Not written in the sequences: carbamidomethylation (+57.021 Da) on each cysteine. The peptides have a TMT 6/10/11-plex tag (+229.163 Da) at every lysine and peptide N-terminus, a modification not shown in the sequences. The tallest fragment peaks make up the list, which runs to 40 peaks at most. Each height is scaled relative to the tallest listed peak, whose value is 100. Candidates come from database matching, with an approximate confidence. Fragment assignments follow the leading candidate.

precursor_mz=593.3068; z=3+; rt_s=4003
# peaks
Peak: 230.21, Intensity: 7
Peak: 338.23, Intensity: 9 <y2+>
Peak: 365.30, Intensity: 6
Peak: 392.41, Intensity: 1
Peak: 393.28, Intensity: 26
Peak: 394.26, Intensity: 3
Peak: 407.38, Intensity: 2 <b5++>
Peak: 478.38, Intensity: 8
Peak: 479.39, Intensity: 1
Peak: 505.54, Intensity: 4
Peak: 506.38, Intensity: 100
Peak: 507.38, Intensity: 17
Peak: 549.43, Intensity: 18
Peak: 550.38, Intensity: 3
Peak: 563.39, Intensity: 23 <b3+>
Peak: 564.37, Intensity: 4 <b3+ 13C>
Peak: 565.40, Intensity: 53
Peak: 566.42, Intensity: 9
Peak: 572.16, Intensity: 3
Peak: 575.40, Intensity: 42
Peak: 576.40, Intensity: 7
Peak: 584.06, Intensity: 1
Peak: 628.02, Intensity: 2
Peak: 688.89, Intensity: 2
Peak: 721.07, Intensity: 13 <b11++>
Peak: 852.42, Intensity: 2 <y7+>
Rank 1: EGM[Oxidation]IHISQIADYR - near certain
Formula: C74[13C]4H125N20[15N]O24S; Monoisotopic mass: 1776.9032 Da; Mass error: -2.6 ppm; Intensity explained: 15%; Bond coverage: 4 of 12

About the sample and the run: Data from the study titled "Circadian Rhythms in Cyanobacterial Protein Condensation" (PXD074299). Sample from Synechococcus elongatus PCC 7942 = FACHB-805. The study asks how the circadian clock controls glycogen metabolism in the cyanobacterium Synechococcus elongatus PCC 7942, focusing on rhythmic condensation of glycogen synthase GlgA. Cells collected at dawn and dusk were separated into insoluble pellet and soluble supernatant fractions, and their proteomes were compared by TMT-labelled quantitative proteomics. The sample: strain: PCC 7942; time: dawn; extract: soluble supernatant fraction. Proteolysis: trypsin. MS/MS on Orbitrap Fusion Lumos, fragmentation by CID. Low-resolution MS/MS; allow 0.5 m/z on fragment masses.